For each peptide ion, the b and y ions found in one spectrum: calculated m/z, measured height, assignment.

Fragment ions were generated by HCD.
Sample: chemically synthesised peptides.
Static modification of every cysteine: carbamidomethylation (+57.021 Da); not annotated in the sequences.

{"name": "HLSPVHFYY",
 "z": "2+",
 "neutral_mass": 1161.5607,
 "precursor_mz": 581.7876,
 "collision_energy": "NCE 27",
 "ions": [[182.0812, 46, "y1"], [251.1503, 423, "b2"], [336.1848, 999, "b6++"], [338.1823, 84, "b3"], [345.1445, 183, "y2"], [409.7190, 935, "b7++"], [413.2001, 7, "y6++"], [491.2507, 439, "b8++"], [492.2129, 49, "y3"], [534.3035, 230, "b5"], [629.2719, 134, "y4"], [671.3624, 264, "b6"], [728.3402, 6, "y5"], [818.4308, 152, "b7"], [825.3930, 73, "y6"], [912.4250, 328, "y7"], [981.4941, 10, "b8"], [1025.5090, 99, "y8"]]}

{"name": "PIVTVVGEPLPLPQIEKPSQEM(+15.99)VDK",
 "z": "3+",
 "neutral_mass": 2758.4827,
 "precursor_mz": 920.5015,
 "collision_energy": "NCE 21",
 "ions": [[147.1128, 23, "y1"], [211.1441, 369, "b2"], [262.1397, 13, "y2"], [310.2125, 479, "b3"], [361.2082, 10, "y3"], [411.2602, 325, "b4"], [475.2184, 5, "y8++"], [508.2436, 10, "y4"], [510.3286, 628, "b5"], [539.2659, 29, "y9++"], [603.7872, 8, "y10++"], [609.3970, 674, "b6"], [637.2861, 9, "y5"], [660.3292, 12, "y11++"], [666.4185, 113, "b7"], [772.8849, 142, "y13++"], [795.4611, 402, "b8"], [877.9533, 170, "y15++"], [892.5139, 8, "b9"], [934.4953, 20, "y16++"], [949.4295, 59, "y8"], [983.0217, 999, "y17++"], [1005.5979, 39, "b10"], [1047.5430, 193, "y18++"], [1076.0537, 957, "y19++"], [1125.5879, 777, "y20++"], [1175.1222, 139, "y21++"], [1206.5671, 13, "y10"], [1215.7347, 28, "b12"], [1225.6460, 226, "y22++"], [1275.1802, 108, "y23++"], [1319.6511, 5, "y11"], [1544.7625, 27, "y13"], [1553.9302, 6, "b15"], [1754.8993, 7, "y15"]]}

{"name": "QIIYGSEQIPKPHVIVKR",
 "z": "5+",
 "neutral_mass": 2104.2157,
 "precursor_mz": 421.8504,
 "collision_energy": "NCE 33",
 "ions": [[175.1190, 343, "y1"], [242.1499, 476, "b2"], [303.2139, 59, "y2"], [307.7210, 50, "y5++"], [355.2340, 334, "b3"], [358.5696, 129, "y9+++"], [376.2505, 169, "y6++"], [402.2823, 223, "y3"], [424.7769, 999, "y7++"], [488.8244, 129, "y8++"], [515.3664, 452, "y4"], [518.2973, 93, "b4"], [529.9825, 39, "y14+++"], [537.3508, 703, "y9++"], [593.8928, 150, "y10++"], [614.4348, 357, "y5"], [657.9221, 43, "y11++"], [751.4937, 95, "y6"], [848.5465, 591, "y7"], [1073.6942, 121, "y9"]]}

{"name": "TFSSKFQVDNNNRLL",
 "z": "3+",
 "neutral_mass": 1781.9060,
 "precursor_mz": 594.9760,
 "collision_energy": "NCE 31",
 "ions": [[132.1019, 72, "y1"], [245.1860, 43, "y2"], [249.1234, 297, "b2"], [336.1554, 22, "b3"], [401.2871, 41, "y3"], [413.7083, 11, "b7++"], [463.2425, 46, "b8++"], [515.3300, 69, "y4"], [520.7560, 14, "b9++"], [551.2824, 24, "b5"], [616.8228, 17, "y10++"], [629.3729, 112, "y5"], [680.8702, 102, "y11++"], [698.3508, 16, "b6"], [724.3862, 114, "y12++"], [743.4158, 265, "y6"], [767.9023, 999, "y13++"], [769.8710, 14, "b13++"], [826.4094, 61, "b7"], [826.4130, 61, "b14++"], [841.4365, 140, "y14++"], [858.4428, 297, "y7"], [925.4778, 14, "b8"], [957.5112, 154, "y8"], [1085.5698, 135, "y9"], [1232.6382, 127, "y10"]]}

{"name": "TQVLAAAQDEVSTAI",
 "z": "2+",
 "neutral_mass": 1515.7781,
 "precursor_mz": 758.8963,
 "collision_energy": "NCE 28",
 "ions": [[203.1390, 610, "y2"], [230.1135, 999, "b2"], [329.1819, 874, "b3"], [391.2187, 237, "y4"], [442.2660, 351, "b4"], [513.3031, 529, "b5"], [584.3402, 619, "b6"], [655.3774, 235, "b7"], [1027.5055, 847, "b10"], [1126.5739, 236, "b11"]]}

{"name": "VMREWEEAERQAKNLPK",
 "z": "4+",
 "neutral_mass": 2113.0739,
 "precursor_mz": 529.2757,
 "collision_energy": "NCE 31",
 "ions": [[147.1128, 999, "y1"], [231.1162, 38, "b2"], [236.1499, 24, "y4++"], [244.1656, 555, "y2"], [318.8663, 38, "y8+++"], [351.6732, 94, "b5++"], [357.2496, 77, "y3"], [385.5595, 54, "y10+++"], [387.2173, 33, "b3"], [416.1945, 61, "b6++"], [428.5737, 69, "y11+++"], [471.2926, 78, "y4"], [477.7958, 67, "y8++"], [480.7158, 39, "b7++"], [516.2599, 97, "b4"], [542.3171, 74, "y9++"], [577.8356, 336, "y10++"], [586.6178, 41, "b14+++"], [628.6623, 291, "y15+++"], [642.3569, 451, "y11++"], [656.6634, 55, "b16+++"], [672.3424, 947, "y16+++"], [702.3392, 163, "b5"], [706.8782, 207, "y12++"], [822.4016, 67, "b13++"], [831.3818, 99, "b6"]]}

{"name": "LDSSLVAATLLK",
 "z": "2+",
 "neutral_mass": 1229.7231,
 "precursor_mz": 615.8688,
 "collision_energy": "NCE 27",
 "ions": [[147.1128, 137, "y1"], [229.1183, 433, "b2"], [260.1969, 87, "y2"], [316.1503, 115, "b3"], [403.1823, 100, "b4"], [545.3657, 192, "y5"], [615.3348, 999, "b6"], [715.4713, 721, "y7"], [828.5553, 254, "y8"], [915.5873, 191, "y9"], [1002.6194, 500, "y10"], [1117.6464, 198, "y11"]]}

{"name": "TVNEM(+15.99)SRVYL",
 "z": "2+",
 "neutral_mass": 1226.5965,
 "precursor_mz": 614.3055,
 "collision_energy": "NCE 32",
 "ions": [[132.1019, 104, "y1"], [201.1234, 319, "b2"], [295.1652, 164, "y2"], [315.1663, 83, "b3"], [417.6924, 58, "b7++"], [550.3348, 67, "y4"], [637.3668, 230, "y5"], [784.4022, 238, "y6"], [834.3774, 109, "b7"], [913.4448, 212, "y7"], [933.4459, 136, "b8"], [1027.4877, 999, "y8"], [1126.5562, 35, "y9"]]}

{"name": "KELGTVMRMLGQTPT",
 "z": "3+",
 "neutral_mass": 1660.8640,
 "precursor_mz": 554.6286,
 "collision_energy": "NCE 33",
 "ions": [[120.0655, 204, "y1"], [217.1183, 999, "y2"], [258.1448, 112, "b2"], [318.1660, 64, "y3"], [371.2289, 58, "b3"], [428.2504, 9, "b4"], [452.2395, 47, "y8++"], [458.2577, 54, "b8++"], [523.7779, 25, "b9++"], [529.2980, 22, "b5"], [580.3199, 66, "b10++"], [608.8307, 65, "b11++"], [628.3665, 9, "b6"], [672.8600, 155, "b12++"], [723.3838, 138, "b13++"], [767.3918, 20, "y14++"], [1046.5486, 13, "b9"]]}

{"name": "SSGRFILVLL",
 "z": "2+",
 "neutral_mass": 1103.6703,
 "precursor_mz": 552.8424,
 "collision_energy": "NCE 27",
 "ions": [[132.1019, 158, "y1"], [245.1860, 376, "y2"], [344.2544, 23, "y3"], [381.2189, 104, "b7++"], [430.7531, 101, "b8++"], [648.3464, 66, "b6"], [761.4304, 385, "b7"], [860.4988, 999, "b8"], [973.5829, 195, "b9"]]}

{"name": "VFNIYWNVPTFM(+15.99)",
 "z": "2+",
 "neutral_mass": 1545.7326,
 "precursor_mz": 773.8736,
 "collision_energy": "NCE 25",
 "ions": [[166.0532, 249, "y1"], [313.1216, 87, "y2"], [361.1870, 162, "b3"], [474.2711, 88, "b4"], [511.2221, 999, "y4"], [610.2905, 121, "y5"], [823.4138, 97, "b6"], [910.4128, 144, "y7"], [937.4567, 129, "b7"], [1036.5250, 303, "b8"]]}

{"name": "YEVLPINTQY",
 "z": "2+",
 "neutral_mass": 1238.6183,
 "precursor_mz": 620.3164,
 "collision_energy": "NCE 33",
 "ions": [[182.0812, 358, "y1"], [293.1132, 999, "b2"], [310.1397, 64, "y2"], [392.1816, 586, "b3"], [411.1874, 30, "y3"], [505.2657, 82, "b4"], [525.2303, 24, "y4"], [602.3184, 104, "b5"], [715.4025, 38, "b6"], [735.3672, 175, "y6"], [829.4454, 28, "b7"]]}

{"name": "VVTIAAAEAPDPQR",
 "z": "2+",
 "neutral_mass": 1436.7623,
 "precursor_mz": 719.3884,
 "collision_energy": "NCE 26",
 "ions": [[175.1190, 53, "y1"], [199.1441, 311, "b2"], [300.1918, 451, "b3"], [400.2303, 858, "y3"], [413.2758, 138, "b4"], [477.7356, 6, "y9++"], [484.3130, 196, "b5"], [513.2542, 22, "y10++"], [515.2573, 41, "y4"], [555.3501, 142, "b6"], [569.7962, 22, "y11++"], [612.3100, 999, "y5"], [620.3200, 46, "y12++"], [626.3872, 97, "b7"], [669.8542, 7, "y13++"], [683.3471, 681, "y6"], [755.4298, 77, "b8"], [812.3897, 623, "y7"], [826.4669, 56, "b9"], [883.4268, 719, "y8"], [954.4639, 835, "y9"], [1025.5011, 802, "y10"], [1138.5851, 132, "y11"], [1239.6328, 220, "y12"], [1263.6580, 5, "b13"], [1338.7012, 4, "y13"]]}

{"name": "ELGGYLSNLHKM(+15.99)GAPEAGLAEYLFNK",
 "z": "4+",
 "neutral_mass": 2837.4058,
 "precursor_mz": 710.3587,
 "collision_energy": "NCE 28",
 "ions": [[147.1128, 100, "y1"], [243.1339, 171, "b2"], [261.1557, 379, "y2"], [261.1577, 379, "y4++"], [300.1554, 23, "b3"], [342.6894, 37, "y5++"], [357.1768, 22, "b4"], [407.2107, 19, "y6++"], [408.2242, 492, "y3"], [442.7292, 64, "y7++"], [499.2713, 27, "y8++"], [520.2402, 54, "b5"], [521.3082, 331, "y4"], [633.3243, 65, "b6"], [676.3483, 228, "y12++"], [684.3715, 775, "y5"], [708.8506, 38, "b13++"], [740.3776, 34, "y14++"], [744.3692, 52, "b14++"], [773.7316, 28, "y21+++"], [792.8956, 31, "b15++"], [813.4141, 709, "y6"], [828.0860, 27, "y22+++"], [857.4169, 136, "b16++"], [866.1003, 257, "y24+++"], [877.9427, 42, "y16++"], [884.4512, 999, "y7"], [892.9354, 122, "b17++"], [921.4462, 276, "b18++"], [946.4722, 64, "y17++"], [947.4833, 28, "b9"], [977.9882, 69, "b19++"], [997.5353, 92, "y8"], [1013.5068, 35, "b20++"], [1054.5568, 152, "y9"], [1060.0356, 30, "y19++"], [1078.0281, 73, "b21++"], [1103.5516, 40, "y20++"], [1125.5939, 71, "y10"], [1159.5597, 27, "b22++"], [1351.6892, 89, "y12"]]}